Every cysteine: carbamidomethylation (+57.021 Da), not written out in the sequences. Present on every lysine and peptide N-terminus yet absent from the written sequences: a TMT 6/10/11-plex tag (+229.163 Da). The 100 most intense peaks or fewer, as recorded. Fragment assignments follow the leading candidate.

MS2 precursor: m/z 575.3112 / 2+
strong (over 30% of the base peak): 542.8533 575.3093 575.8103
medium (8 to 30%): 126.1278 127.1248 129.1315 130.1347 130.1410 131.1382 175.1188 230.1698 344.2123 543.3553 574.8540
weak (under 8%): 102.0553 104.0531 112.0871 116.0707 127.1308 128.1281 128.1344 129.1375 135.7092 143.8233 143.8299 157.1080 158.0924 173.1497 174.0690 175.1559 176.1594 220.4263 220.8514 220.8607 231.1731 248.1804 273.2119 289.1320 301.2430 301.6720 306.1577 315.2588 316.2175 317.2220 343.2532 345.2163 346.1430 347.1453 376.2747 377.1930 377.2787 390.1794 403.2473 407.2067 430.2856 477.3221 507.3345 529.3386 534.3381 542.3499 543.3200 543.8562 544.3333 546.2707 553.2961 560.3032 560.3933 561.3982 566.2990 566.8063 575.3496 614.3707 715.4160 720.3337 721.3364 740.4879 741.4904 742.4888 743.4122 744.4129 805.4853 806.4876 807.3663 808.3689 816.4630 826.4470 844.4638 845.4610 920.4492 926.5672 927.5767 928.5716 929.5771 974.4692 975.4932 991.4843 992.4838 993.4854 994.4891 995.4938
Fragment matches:
175.1188,y1+ +R
306.1577,y2+ +M
407.2067,y3+ +T
720.3337,y6+ +PSE
807.3663,y7+ +S
343.2532,b1+ +L
430.2856,b2+ +S
614.3707,b4+ +PS
743.4122,b5+ +E
844.4638,b6+ +T
975.4932,b7+ +M
157.1080,y1-H2O+
158.0924,y1-NH3+
289.1320,y2-NH3+
390.1794,y3-NH3+
826.4470,b6-H2O+
315.2588,a1+
715.4160,a5+
816.4630,a6+
566.2990,p-H2O++
575.3093,p++
102.0553,Imm-E
104.0531,Imm-M
112.0871,Imm-R-NH3
230.1698,tag ion
126.1278,reporter
127.1248,reporter
127.1308,reporter
128.1281,reporter
128.1344,reporter
129.1315,reporter
129.1375,reporter
130.1347,reporter
130.1410,reporter
131.1382,reporter
231.1731,tag ion M+1
575.8103,p++ M+1
721.3364,y6+ M+1
744.4129,b5+ M+1
808.3689,y7+ M+1
845.4610,b6+ M+1
Proposed sequence: LSPSETMR
Assignment confidence: 99%
PTMs: only the fixed ones
Molecular formula: C45[13C]4H85N12[15N]O16S
Calculated monoisotopic mass: 1148.6062 Da
Share of listed intensity explained: 62%
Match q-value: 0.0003

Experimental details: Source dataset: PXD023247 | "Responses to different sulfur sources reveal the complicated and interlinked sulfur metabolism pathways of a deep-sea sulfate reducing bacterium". The specimen is from Oceanidesulfovibrio marinus. Experimental condition: run type: fraction series; strain: CS1; material: cells. Cleavage enzyme: trypsin. Acquisition: HCD on Q Exactive Plus.